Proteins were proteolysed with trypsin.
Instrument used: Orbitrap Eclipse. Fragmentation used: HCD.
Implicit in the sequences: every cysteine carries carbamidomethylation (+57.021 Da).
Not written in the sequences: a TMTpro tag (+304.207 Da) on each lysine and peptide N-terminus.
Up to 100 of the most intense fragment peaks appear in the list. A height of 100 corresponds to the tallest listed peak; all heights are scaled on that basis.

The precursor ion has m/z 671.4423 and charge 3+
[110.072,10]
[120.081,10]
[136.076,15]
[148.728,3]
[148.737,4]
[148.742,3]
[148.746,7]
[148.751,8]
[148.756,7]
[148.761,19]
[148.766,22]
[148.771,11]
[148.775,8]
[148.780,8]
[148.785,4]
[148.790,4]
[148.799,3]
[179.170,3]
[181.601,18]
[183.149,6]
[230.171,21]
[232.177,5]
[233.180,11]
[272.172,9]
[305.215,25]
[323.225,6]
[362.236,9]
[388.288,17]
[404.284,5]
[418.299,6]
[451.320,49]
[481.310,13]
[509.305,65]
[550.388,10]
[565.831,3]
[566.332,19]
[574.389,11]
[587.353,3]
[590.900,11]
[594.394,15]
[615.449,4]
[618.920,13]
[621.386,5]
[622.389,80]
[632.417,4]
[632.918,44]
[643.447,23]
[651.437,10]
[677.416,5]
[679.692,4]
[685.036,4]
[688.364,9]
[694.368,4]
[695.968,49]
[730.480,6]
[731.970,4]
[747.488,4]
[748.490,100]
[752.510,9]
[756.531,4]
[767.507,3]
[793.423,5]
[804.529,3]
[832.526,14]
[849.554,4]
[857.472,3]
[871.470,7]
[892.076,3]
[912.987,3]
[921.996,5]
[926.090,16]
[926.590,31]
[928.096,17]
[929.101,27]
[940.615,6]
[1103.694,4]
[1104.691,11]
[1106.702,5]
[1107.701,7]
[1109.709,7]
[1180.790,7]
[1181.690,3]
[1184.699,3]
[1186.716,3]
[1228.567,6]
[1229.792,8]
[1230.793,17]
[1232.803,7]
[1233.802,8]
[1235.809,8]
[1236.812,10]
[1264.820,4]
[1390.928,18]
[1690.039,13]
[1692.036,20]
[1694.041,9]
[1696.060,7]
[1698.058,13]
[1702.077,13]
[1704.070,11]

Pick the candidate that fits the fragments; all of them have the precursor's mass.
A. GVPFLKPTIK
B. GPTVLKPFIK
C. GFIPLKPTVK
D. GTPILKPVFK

Answer: C
Matching the b and y ions to the spectrum gives 2 for A, 3 for B, 16 for C and 2 for D.

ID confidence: 0.99
Marked peaks:
imm F: 120.081
cleaved tag: 305.215
b1: 362.236
y1: 451.320
a2: 481.310
b2: 509.305
y2: 550.388
y5++: 590.900
a3: 594.394
b3: 622.389
b6++: 632.918
int(PLK): 643.447
y3: 651.437
y7++: 695.968
y4-H2O: 730.480
b8++: 731.970
y4: 748.490
y8++: 752.510
int(IPLK): 756.531
a5: 804.529
b5: 832.526
int(PLKPTV): 940.615
y5: 1180.790
b6: 1264.820
y7: 1390.928